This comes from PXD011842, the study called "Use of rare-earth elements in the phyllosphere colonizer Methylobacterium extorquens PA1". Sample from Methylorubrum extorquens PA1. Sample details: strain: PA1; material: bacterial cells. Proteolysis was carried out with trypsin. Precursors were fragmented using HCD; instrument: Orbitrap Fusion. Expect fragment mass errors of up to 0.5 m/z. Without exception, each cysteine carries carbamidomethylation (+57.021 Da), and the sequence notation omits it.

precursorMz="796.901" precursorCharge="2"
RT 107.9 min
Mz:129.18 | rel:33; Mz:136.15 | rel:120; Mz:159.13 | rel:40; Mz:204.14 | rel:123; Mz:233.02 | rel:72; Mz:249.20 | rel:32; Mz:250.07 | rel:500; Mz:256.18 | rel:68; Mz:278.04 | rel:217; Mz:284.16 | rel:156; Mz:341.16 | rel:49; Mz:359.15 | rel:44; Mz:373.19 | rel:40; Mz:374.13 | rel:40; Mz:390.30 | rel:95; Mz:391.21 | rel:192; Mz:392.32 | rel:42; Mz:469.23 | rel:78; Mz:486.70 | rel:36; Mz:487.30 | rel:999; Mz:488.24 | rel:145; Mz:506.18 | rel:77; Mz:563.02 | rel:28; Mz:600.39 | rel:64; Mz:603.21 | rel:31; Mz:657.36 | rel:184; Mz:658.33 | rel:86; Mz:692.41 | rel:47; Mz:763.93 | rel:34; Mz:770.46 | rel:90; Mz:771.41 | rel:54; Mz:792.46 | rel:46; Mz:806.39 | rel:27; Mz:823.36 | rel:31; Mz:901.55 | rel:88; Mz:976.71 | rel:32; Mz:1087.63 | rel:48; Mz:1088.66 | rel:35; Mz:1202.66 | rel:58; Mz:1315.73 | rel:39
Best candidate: NYLDWMLGIPWGK (confident)
Modified residues: none; Theoretical neutral mass: 1591.7857 Da; Share of listed intensity explained: 80%; Bond coverage: 10 of 12; Residues whose order the peaks leave open: N1-Y2, G12-K13
Matched peaks:
129.18  y1-18
136.15  Y immonium
159.13  W immonium
204.14  y2
250.07  a2
278.04  b2
374.13  b3-17
390.30  y3
391.21  b3
392.32  b3 13C
469.23  y4-18
487.30  y4
506.18  b4
600.39  y5
657.36  y6
658.33  y6 13C
692.41  b5
770.46  y7
771.41  y7 13C
806.39  b6-17
823.36  b6
901.55  y8
1087.63  y9
1202.66  y10
1315.73  y11